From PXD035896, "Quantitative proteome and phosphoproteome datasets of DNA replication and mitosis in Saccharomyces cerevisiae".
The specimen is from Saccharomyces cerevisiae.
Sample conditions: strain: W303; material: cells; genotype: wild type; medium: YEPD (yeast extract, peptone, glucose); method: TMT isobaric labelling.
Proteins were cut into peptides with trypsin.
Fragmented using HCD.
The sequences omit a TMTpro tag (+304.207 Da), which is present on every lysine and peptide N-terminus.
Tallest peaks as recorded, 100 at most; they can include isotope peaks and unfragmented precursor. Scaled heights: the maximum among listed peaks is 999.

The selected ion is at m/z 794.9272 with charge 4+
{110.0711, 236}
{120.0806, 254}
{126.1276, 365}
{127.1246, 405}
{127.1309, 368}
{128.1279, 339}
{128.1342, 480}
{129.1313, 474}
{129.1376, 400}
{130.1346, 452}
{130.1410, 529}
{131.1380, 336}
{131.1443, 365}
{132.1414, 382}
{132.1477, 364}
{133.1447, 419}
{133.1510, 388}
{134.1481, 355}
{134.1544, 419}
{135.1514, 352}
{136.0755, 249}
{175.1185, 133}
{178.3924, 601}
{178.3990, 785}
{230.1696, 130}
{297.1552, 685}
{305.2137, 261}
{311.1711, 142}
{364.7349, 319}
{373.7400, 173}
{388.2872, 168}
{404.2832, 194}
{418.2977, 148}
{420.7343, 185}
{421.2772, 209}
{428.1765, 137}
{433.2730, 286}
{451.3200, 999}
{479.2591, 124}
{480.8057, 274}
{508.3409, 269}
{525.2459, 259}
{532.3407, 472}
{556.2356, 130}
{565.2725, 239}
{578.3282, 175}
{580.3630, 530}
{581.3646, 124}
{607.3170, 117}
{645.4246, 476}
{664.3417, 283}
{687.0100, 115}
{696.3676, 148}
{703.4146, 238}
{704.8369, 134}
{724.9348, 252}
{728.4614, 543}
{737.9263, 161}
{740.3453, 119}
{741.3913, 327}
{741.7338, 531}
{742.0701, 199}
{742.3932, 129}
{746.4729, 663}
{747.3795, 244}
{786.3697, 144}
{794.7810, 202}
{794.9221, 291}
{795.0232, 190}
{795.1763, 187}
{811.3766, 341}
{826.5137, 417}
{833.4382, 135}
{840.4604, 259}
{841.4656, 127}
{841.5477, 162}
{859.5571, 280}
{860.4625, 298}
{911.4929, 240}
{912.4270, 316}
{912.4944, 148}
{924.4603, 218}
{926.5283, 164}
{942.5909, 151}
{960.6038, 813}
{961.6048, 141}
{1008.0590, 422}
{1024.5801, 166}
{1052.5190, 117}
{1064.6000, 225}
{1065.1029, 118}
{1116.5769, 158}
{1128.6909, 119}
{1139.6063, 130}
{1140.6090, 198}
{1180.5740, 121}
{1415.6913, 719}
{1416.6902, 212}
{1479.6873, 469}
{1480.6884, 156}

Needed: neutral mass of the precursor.
3175.680 Da. Working: subtract the proton mass 1.00728 from the m/z, then multiply by 4.

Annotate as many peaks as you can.
175.1185 (y1 +R) | 565.2725 (y4 +ENF) | 664.3417 (y5 +V) | 811.3766 (y6 +M(ox)) | 924.4603 (y7 +L) | 1052.5190 (y8 +Q) | 1180.5740 (y9 +Q) | 1479.6873 (y12 +PSD) | 740.3453 (y12(2+)) | 433.2730 (b1 +Q) | 532.3407 (b2 +V) | 645.4246 (b3 +L) | 746.4729 (b4 +T) | 859.5571 (b5 +L) | 960.6038 (b6 +T) | 1128.6909 (b8 +PA) | 747.3795 (y6-CH4SO) | 860.4625 (y7-CH4SO) | 1116.5769 (y9-CH4SO) | 1415.6913 (y12-CH4SO) | 728.4614 (b4-H2O) | 841.5477 (b5-H2O) | 942.5909 (b6-H2O) | 297.1552 (internal-PAQ) | 428.1765 (internal-PSDQ) | 556.2356 (internal-PSDQQ) | 120.0806 (immonium F) | 305.2137 (tag ion) | 126.1276 (tag reporter) | 127.1246 (tag reporter) | 127.1309 (tag reporter) | 128.1279 (tag reporter) | 128.1342 (tag reporter) | 129.1313 (tag reporter) | 129.1376 (tag reporter) | 130.1346 (tag reporter) | 130.1410 (tag reporter) | 131.1380 (tag reporter) | 131.1443 (tag reporter) | 132.1414 (tag reporter) | 132.1477 (tag reporter) | 133.1447 (tag reporter) | 133.1510 (tag reporter) | 134.1481 (tag reporter) | 134.1544 (tag reporter) | 135.1514 (tag reporter) | 961.6048 (b6 13C) | 1416.6902 (y12-CH4SO 13C) | 1480.6884 (y12 13C)

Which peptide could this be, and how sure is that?
1. QVLTLTPAQIQSLPSDQQLM(ox)VENFR (prob. 99%)

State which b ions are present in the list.
b1, b2, b3, b4, b5, b6 and b8.